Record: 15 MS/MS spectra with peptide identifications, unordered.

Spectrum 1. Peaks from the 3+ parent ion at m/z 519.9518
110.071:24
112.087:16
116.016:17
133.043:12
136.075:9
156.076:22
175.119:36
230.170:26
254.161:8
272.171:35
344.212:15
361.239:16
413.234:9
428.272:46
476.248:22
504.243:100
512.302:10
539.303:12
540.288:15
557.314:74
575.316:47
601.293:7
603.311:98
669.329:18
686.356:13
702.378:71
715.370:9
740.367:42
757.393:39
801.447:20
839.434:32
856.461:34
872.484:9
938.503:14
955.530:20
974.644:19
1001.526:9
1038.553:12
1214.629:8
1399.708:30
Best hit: (+229.16)-NC(+57.02)VVVAEERPR
Match probability: 99%
Molecular formula: C62[13C]4H113N20[15N]O20S
Theoretical neutral mass: 1556.8296 Da
Mass error: +2.5 ppm
Intensity explained: 83%
Species: Nematostella vectensis
Peak identities: 175.119 = y1, 272.171 = y2, 428.272 = y3, 557.314 = y4, 686.356 = y5, 757.393 = y6, 856.461 = y7, 955.530 = y8, 1214.629 = y10, 344.212 = b1, 504.243 = b2, 603.311 = b3, 702.378 = b4, 801.447 = b5, 872.484 = b6, 1001.526 = b7, 254.161 = y2-H2O, 539.303 = y4-H2O, 540.288 = y4-NH3, 669.329 = y5-NH3, 740.367 = y6-NH3, 839.434 = y7-NH3, 938.503 = y8-NH3, 476.248 = a2, 575.316 = a3, 112.087 = R-NH3 immonium, 133.043 = C(cam) immonium, 230.170 = cleaved tag

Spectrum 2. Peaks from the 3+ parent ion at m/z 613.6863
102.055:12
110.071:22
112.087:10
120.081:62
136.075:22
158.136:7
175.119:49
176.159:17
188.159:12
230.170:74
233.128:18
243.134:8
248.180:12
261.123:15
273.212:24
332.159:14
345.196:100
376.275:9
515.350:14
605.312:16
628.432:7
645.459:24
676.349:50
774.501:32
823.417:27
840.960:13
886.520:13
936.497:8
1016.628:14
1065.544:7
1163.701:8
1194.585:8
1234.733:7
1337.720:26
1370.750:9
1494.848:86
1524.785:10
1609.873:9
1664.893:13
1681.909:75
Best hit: (+229.16)-DPYAFLEEIK(+229.16)R
Match probability: 99%
Molecular formula: C80[13C]8H137N17[15N]2O23
Theoretical neutral mass: 1838.0344 Da
Mass error: +1.5 ppm
Intensity explained: 73%
Species: Nematostella vectensis
Peak identities: 175.119 = y1, 645.459 = y3, 774.501 = y4, 1016.628 = y6, 1163.701 = y7, 1234.733 = y8, 1494.848 = y10, 345.196 = b1, 605.312 = b3, 676.349 = b4, 823.417 = b5, 936.497 = b6, 1065.544 = b7, 1194.585 = b8, 515.350 = y2-NH3, 628.432 = y3-NH3, 886.520 = y5-NH3, 233.128 = internal PY-CO, 243.134 = internal LE, 261.123 = internal PY, 332.159 = internal PYA, 102.055 = E immonium, 112.087 = R-NH3 immonium, 120.081 = F immonium, 136.075 = Y immonium, 230.170 = cleaved tag

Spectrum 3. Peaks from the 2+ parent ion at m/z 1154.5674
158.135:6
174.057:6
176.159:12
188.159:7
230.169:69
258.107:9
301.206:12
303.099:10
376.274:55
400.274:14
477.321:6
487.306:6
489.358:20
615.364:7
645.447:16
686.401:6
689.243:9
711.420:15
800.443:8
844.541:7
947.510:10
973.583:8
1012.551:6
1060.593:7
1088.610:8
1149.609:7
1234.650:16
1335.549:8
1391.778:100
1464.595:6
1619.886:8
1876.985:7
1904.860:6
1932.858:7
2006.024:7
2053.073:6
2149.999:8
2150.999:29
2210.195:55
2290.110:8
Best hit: (+42.01)-MEEQEIDFRDEAQGVIK(+229.16)
Match probability: 99%
Molecular formula: C96[13C]4H159N24[15N]O35S
Theoretical neutral mass: 2307.1256 Da
Mass error: -2.3 ppm
Intensity explained: 59%
Species: Nematostella vectensis
Peak identities: 376.274 = y1, 489.358 = y2, 645.447 = y4, 844.541 = y6, 973.583 = y7, 1088.610 = y8, 1391.778 = y10, 1619.886 = y12, 1876.985 = y14, 2006.024 = y15, 174.057 = b1, 303.099 = b2, 689.243 = b5, 1335.549 = b10, 1464.595 = b11, 1932.858 = b16, 1904.860 = a16, 258.107 = internal EQ, 230.169 = cleaved tag

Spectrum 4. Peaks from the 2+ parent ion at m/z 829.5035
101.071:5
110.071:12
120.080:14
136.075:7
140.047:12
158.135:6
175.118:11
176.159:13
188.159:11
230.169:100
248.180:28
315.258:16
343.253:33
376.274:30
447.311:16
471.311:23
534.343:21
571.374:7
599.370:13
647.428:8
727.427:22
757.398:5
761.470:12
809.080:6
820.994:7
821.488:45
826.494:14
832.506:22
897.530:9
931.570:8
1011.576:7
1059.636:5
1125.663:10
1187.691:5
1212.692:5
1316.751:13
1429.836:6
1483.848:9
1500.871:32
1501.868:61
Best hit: (+229.16)-LQQQVANLSAK(+229.16)
Match probability: 99%
Molecular formula: C67[13C]8H130N18[15N]2O21
Theoretical neutral mass: 1656.9928 Da
Mass error: -0.2 ppm
Intensity explained: 55%
Species: Nematostella vectensis
Peak identities: 376.274 = y1, 447.311 = y2, 534.343 = y3, 647.428 = y4, 761.470 = y5, 832.506 = y6, 931.570 = y7, 1059.636 = y8, 1187.691 = y9, 343.253 = b1, 471.311 = b2, 599.370 = b3, 727.427 = b4, 826.494 = b5, 897.530 = b6, 1011.576 = b7, 315.258 = a1, 571.374 = a3, 820.994 = precursor-NH3++, 101.071 = Q immonium, 230.169 = cleaved tag

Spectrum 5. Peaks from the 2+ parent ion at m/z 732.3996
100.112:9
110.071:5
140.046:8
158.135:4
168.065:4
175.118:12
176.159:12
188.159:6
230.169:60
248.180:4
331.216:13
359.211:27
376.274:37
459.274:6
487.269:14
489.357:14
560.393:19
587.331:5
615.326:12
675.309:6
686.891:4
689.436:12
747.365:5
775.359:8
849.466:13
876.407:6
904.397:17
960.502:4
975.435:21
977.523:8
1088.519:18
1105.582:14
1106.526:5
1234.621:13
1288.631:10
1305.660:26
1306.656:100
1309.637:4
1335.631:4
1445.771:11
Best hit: (+229.16)-EQQC(+57.02)EALK(+229.16)
Match probability: 99%
Molecular formula: C56[13C]8H108N14[15N]2O20S
Theoretical neutral mass: 1462.7856 Da
Mass error: -0.6 ppm
Intensity explained: 58%
Species: Nematostella vectensis
Peak identities: 376.274 = y1, 489.357 = y2, 560.393 = y3, 689.436 = y4, 849.466 = y5, 977.523 = y6, 1105.582 = y7, 359.211 = b1, 487.269 = b2, 615.326 = b3, 775.359 = b4, 904.397 = b5, 975.435 = b6, 1088.519 = b7, 960.502 = y6-NH3, 331.216 = a1, 459.274 = a2, 587.331 = a3, 747.365 = a4, 876.407 = a5, 230.169 = cleaved tag

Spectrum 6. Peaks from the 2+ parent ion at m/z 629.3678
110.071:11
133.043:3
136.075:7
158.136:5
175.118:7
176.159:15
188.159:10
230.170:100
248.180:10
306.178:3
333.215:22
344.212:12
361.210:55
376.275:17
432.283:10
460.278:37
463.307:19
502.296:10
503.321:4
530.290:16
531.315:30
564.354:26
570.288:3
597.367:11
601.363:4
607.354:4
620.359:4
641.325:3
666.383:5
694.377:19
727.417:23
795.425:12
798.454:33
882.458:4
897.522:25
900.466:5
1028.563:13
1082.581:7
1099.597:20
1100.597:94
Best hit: (+229.16)-MVAYTSK(+229.16)
Match probability: 99%
Molecular formula: C51[13C]8H98N10[15N]2O15S
Theoretical neutral mass: 1256.7204 Da
Mass error: +0.5 ppm
Intensity explained: 63%
Species: Nematostella vectensis
Peak identities: 376.275 = y1, 463.307 = y2, 564.354 = y3, 727.417 = y4, 798.454 = y5, 897.522 = y6, 361.210 = b1, 460.278 = b2, 531.315 = b3, 694.377 = b4, 795.425 = b5, 882.458 = b6, 333.215 = a1, 432.283 = a2, 503.321 = a3, 666.383 = a4, 620.359 = precursor-H2O++, 136.075 = Y immonium, 230.170 = cleaved tag

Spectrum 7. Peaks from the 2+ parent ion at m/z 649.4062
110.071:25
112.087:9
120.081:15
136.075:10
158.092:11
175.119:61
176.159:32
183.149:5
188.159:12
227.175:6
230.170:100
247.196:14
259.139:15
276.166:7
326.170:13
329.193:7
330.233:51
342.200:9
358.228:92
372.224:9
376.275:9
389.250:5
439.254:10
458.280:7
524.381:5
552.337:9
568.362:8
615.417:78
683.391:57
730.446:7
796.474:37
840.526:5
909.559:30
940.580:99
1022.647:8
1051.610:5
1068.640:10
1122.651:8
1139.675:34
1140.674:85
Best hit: (+229.16)-QPLDLLLTR
Match probability: 99%
Molecular formula: C56[13C]4H105N14[15N]O16
Theoretical neutral mass: 1296.7968 Da
Mass error: +0.8 ppm
Intensity explained: 72%
Species: Nematostella vectensis
Peak identities: 175.119 = y1, 276.166 = y2, 389.250 = y3, 615.417 = y5, 730.446 = y6, 940.580 = y8, 358.228 = b1, 568.362 = b3, 683.391 = b4, 796.474 = b5, 909.559 = b6, 1022.647 = b7, 158.092 = y1-NH3, 259.139 = y2-NH3, 372.224 = y3-NH3, 330.233 = a1, 227.175 = internal LL, 326.170 = internal PLD, 342.200 = internal LDL, 439.254 = internal PLDL, 552.337 = internal PLDLL, 112.087 = R-NH3 immonium, 230.170 = cleaved tag

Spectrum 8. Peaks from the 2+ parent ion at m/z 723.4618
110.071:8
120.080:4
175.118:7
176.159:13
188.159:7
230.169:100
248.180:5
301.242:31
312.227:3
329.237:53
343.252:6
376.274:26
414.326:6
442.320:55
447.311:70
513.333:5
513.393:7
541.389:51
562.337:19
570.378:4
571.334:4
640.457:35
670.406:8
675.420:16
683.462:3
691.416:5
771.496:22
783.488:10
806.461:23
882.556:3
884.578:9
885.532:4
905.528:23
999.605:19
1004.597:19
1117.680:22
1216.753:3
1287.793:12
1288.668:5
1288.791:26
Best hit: (+229.16)-VLVVMIDAK(+229.16)
Match probability: 99%
Molecular formula: C61[13C]8H122N12[15N]2O16S
Theoretical neutral mass: 1444.9093 Da
Mass error: -0.2 ppm
Intensity explained: 81%
Species: Nematostella vectensis
Peak identities: 376.274 = y1, 447.311 = y2, 562.337 = y3, 675.420 = y4, 806.461 = y5, 905.528 = y6, 1004.597 = y7, 1117.680 = y8, 329.237 = b1, 442.320 = b2, 541.389 = b3, 640.457 = b4, 771.496 = b5, 884.578 = b6, 999.605 = b7, 301.242 = a1, 414.326 = a2, 513.393 = a3, 312.227 = internal LVV, 230.169 = cleaved tag

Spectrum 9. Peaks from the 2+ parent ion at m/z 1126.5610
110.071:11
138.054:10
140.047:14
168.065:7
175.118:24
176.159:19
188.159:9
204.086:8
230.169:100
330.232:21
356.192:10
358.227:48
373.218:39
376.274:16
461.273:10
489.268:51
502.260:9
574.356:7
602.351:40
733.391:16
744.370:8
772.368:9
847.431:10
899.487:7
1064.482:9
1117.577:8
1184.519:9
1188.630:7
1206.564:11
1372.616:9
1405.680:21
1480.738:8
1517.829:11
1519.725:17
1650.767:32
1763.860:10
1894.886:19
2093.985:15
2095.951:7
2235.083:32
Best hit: (+229.16)-QMIMNGC(+57.02)AAFAQVVEPTR
Match probability: 99%
Molecular formula: C93[13C]4H159N26[15N]O28S3
Theoretical neutral mass: 2251.1115 Da
Mass error: -1.8 ppm
Intensity explained: 71%
Species: Nematostella vectensis
Peak identities: 175.118 = y1, 373.218 = y3, 502.260 = y4, 899.487 = y8, 1188.630 = y11, 1405.680 = y13, 1519.725 = y14, 1650.767 = y15, 1763.860 = y16, 1894.886 = y17, 358.227 = b1, 489.268 = b2, 602.351 = b3, 733.391 = b4, 847.431 = b5, 1064.482 = b7, 1206.564 = b9, 356.192 = y3-NH3, 330.232 = a1, 461.273 = a2, 574.356 = a3, 230.169 = cleaved tag

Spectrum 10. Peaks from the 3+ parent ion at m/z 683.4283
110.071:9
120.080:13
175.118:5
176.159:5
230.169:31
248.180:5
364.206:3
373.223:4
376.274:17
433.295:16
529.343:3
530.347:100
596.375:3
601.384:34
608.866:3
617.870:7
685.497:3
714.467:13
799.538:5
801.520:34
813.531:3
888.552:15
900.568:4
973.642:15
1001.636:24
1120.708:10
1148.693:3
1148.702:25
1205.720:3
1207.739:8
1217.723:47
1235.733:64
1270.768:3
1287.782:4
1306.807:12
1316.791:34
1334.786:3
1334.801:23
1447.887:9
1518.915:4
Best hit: (+229.16)-K(+229.16)VDSLFSVIAPGK(+229.16)
Match probability: 99%
Molecular formula: C87[13C]12H165N18[15N]3O24
Theoretical neutral mass: 2047.2650 Da
Mass error: -0.9 ppm
Intensity explained: 89%
Species: Nematostella vectensis
Peak identities: 376.274 = y1, 433.295 = y2, 530.347 = y3, 601.384 = y4, 714.467 = y5, 813.531 = y6, 900.568 = y7, 801.520 = b3, 888.552 = b4, 1001.636 = b5, 1148.702 = b6, 1235.733 = b7, 1334.801 = b8, 1447.887 = b9, 1518.915 = b10, 1217.723 = b7-H2O, 1316.791 = b8-H2O, 973.642 = a5, 1120.708 = a6, 1207.739 = a7, 1306.807 = a8, 120.080 = F immonium, 230.169 = cleaved tag

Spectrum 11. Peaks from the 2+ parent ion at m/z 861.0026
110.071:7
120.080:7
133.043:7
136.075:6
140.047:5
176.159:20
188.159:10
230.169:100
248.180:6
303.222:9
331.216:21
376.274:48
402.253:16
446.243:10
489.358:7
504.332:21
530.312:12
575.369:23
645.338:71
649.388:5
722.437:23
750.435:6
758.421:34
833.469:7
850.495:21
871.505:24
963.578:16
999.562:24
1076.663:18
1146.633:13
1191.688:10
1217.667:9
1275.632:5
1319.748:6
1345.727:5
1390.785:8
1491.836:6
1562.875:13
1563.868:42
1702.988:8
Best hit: (+229.16)-TAQDIIQFAQK(+229.16)
Match probability: 99%
Molecular formula: C72[13C]8H131N17[15N]2O22
Theoretical neutral mass: 1719.9925 Da
Mass error: -1.1 ppm
Intensity explained: 77%
Species: Nematostella vectensis
Peak identities: 376.274 = y1, 504.332 = y2, 575.369 = y3, 722.437 = y4, 850.495 = y5, 963.578 = y6, 1076.663 = y7, 1191.688 = y8, 1319.748 = y9, 1390.785 = y10, 331.216 = b1, 402.253 = b2, 530.312 = b3, 645.338 = b4, 758.421 = b5, 871.505 = b6, 999.562 = b7, 1146.633 = b8, 1217.667 = b9, 1345.727 = b10, 833.469 = y5-NH3, 303.222 = a1, 120.080 = F immonium, 230.169 = cleaved tag

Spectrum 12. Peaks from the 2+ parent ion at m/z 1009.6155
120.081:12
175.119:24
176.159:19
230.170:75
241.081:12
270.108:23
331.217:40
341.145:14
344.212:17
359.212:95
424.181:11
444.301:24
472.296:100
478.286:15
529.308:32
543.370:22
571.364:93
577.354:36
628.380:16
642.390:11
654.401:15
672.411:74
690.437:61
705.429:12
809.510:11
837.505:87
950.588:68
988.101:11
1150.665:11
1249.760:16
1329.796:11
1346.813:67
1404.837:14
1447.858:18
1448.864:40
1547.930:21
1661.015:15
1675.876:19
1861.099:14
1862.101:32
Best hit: (+229.16)-ELVTPPLNGLILPGVTR
Match probability: 99%
Molecular formula: C90[13C]4H161N22[15N]O25
Theoretical neutral mass: 2017.2139 Da
Mass error: +1.3 ppm
Intensity explained: 56%
Species: Nematostella vectensis
Peak identities: 175.119 = y1, 529.308 = y5, 642.390 = y6, 1249.760 = y12, 1346.813 = y13, 1447.858 = y14, 359.212 = b1, 472.296 = b2, 571.364 = b3, 672.411 = b4, 1150.665 = b9, 1329.796 = y13-NH3, 654.401 = b4-H2O, 331.217 = a1, 444.301 = a2, 543.370 = a3, 230.170 = cleaved tag

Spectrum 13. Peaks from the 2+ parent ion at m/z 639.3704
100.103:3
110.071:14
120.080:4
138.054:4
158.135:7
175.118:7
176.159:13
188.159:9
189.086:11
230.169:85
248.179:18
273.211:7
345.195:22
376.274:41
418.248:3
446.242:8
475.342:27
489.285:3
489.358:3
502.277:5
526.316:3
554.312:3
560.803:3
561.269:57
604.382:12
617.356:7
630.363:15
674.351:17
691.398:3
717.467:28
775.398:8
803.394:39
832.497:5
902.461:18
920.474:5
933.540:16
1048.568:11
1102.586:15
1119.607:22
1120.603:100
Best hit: (+229.16)-DTDLEVK(+229.16)
Match probability: 99%
Molecular formula: C50[13C]8H98N10[15N]2O19
Theoretical neutral mass: 1276.7280 Da
Mass error: -1.4 ppm
Intensity explained: 59%
Peak identities: 376.274 = y1, 475.342 = y2, 604.382 = y3, 717.467 = y4, 832.497 = y5, 933.540 = y6, 345.195 = b1, 446.242 = b2, 561.269 = b3, 674.351 = b4, 803.394 = b5, 902.461 = b6, 418.248 = a2, 775.398 = a5, 630.363 = precursor-H2O++, 230.169 = cleaved tag

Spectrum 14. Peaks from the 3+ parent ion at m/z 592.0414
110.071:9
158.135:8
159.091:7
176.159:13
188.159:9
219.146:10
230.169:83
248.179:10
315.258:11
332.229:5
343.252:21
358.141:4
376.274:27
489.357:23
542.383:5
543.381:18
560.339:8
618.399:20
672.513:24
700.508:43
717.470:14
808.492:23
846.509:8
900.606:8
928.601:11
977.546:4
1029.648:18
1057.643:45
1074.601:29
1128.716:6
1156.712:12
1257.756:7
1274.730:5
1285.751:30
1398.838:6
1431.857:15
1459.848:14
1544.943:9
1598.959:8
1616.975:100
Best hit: (+229.16)-LK(+229.16)PMEVELK(+229.16)
Match probability: 99%
Molecular formula: C73[13C]12H147N14[15N]3O20S
Theoretical neutral mass: 1773.1043 Da
Mass error: -1.1 ppm
Intensity explained: 64%
Species: Nematostella vectensis
Peak identities: 376.274 = y1, 489.357 = y2, 618.399 = y3, 717.470 = y4, 846.509 = y5, 977.546 = y6, 1074.601 = y7, 1431.857 = y8, 343.252 = b1, 700.508 = b2, 928.601 = b4, 1057.643 = b5, 1156.712 = b6, 1285.751 = b7, 1398.838 = b8, 315.258 = a1, 672.513 = a2, 900.606 = a4, 1029.648 = a5, 1128.716 = a6, 1257.756 = a7, 358.141 = internal PME, 230.169 = cleaved tag

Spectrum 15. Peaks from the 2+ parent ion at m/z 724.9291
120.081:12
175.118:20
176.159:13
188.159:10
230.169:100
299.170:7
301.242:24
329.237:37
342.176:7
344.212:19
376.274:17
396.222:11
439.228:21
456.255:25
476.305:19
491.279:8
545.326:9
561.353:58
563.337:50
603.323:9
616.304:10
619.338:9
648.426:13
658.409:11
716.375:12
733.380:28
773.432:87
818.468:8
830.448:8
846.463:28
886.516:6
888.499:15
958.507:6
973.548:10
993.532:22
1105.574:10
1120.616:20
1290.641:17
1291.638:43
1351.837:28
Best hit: (+229.16)-VFSIPDGQK(+229.16)
Match probability: 99%
Molecular formula: C61[13C]8H111N13[15N]2O18
Theoretical neutral mass: 1447.8441 Da
Mass error: -0.3 ppm
Intensity explained: 55%
Species: Nematostella vectensis
Peak identities: 376.274 = y1, 561.353 = y3, 773.432 = y5, 886.516 = y6, 973.548 = y7, 1120.616 = y8, 329.237 = b1, 476.305 = b2, 563.337 = b3, 888.499 = b6, 545.326 = b3-H2O, 658.409 = b4-H2O, 301.242 = a1, 120.081 = F immonium, 230.169 = cleaved tag

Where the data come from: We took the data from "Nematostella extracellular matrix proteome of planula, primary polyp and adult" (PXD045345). This one is from Nematostella vectensis. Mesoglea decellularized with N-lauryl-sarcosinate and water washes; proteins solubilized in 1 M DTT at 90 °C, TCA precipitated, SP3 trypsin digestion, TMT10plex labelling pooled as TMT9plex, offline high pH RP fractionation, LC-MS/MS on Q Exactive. The peptides result from digestion with trypsin. The instrument in this experiment was Q Exactive.